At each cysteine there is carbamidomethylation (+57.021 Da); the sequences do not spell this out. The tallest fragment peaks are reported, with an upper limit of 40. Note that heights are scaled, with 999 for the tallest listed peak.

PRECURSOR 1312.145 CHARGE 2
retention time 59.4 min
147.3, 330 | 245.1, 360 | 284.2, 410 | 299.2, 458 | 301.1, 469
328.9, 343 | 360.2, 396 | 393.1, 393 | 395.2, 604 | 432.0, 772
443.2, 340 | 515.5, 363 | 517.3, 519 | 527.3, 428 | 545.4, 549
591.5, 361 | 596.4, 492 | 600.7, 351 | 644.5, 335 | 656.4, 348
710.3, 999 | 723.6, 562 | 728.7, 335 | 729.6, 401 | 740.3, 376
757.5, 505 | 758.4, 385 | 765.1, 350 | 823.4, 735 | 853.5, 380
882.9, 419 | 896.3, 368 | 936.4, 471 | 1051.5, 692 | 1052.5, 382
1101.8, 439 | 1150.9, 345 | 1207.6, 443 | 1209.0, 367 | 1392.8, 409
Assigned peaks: b4 (432.0), b5-H2O (527.3), b5 (545.4), y5 (596.4), y6 (710.3), b7 (757.5), y7 (823.4), y8 (936.4), y9 (1051.5), y9 iso1 (1052.5), y11 (1207.6), y13 (1392.8)
Assignment: MDQGILVTELMGQGVDIINGNYSR [99%]
Matched intensity: 38%
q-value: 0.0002
Protein match: Metalloprotease PmbA homolog (pmbA, P57191)
Location: 363-386
Neutral mass: 2622.275 Da
Order not shown by the fragments: M1-G4, L6-V7, T8-M11, G12-Q13, G14-V15, G20-R24

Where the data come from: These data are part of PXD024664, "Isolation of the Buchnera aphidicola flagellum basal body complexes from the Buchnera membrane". This one is from Buchnera aphidicola str. APS (Acyrthosiphon pisum). Buchnera cells isolated from pea aphids, lysed (lysozyme, EDTA, Triton, DNase), pH 10, 5000g spins, 30,000g pellet in TET buffer; SDS-PAGE bands excised; C18 nanoLC-MS/MS on Orbitrap Fusion, HCD; SEQUEST/Proteome Discoverer. Experimental condition: strain: APS (symbiont of Acyrthosiphon pisum); material: Buchnera cells isolated from pea aphids; host: Acyrthosiphon pisum line LSR1, 4th instar. Digestion protease: trypsin. The instrument in this experiment was Orbitrap Fusion. Fragment tolerance: 0.5 m/z.